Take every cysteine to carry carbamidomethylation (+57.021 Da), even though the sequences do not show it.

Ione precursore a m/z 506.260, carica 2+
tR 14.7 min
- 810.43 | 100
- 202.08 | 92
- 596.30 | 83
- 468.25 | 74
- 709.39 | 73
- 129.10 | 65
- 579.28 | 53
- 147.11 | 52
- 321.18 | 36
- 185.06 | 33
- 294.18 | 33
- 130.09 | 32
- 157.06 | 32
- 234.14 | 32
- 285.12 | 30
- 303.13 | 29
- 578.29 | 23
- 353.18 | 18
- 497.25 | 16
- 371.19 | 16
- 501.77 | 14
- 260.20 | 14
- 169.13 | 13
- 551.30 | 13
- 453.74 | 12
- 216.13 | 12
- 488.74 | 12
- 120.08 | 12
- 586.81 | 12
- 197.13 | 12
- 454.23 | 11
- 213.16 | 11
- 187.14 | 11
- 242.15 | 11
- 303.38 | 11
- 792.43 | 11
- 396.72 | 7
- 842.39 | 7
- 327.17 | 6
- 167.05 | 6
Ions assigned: y1 (147.11) | y2 (234.14) | y3 (321.18) | y4 (468.25) | y5 (596.30) | y6 (709.39) | y7 (810.43) | b2 (202.08) | b3 (303.13) | y1-H2O (129.10) | y1-NH3 (130.09) | y2-H2O (216.13) | y5-H2O (578.29) | y5-NH3 (579.28) | y7-H2O (792.43) | y7-H2O^2 (396.72) | y8-H2O^2 (453.74) | y8-NH3^2 (454.23) | b2-NH3 (185.06) | b3-H2O (285.12) | p-H2O^2 (497.25) | int(LQ) (242.15) | F immonium (120.08)
Likeliest peptide: SNTLQFSSK, very strong
Modified residues: none | Elemental formula: C43H70N12O16 | Calculated monoisotopic mass: 1010.5033 Da | Matched intensity: 79% | Cleavages seen: 7 of 8 | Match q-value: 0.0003 | Source protein: Prostaglandin E synthase 3 (PTGES3, A0A2B4RQB2) | Position in protein: 38-46 | Residues the ladder does not order: S1-N2

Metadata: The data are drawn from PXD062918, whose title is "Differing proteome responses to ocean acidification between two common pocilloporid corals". Source organism: Stylophora pistillata. Digestion of the proteins employed trypsin. Peptide fragmentation: HCD.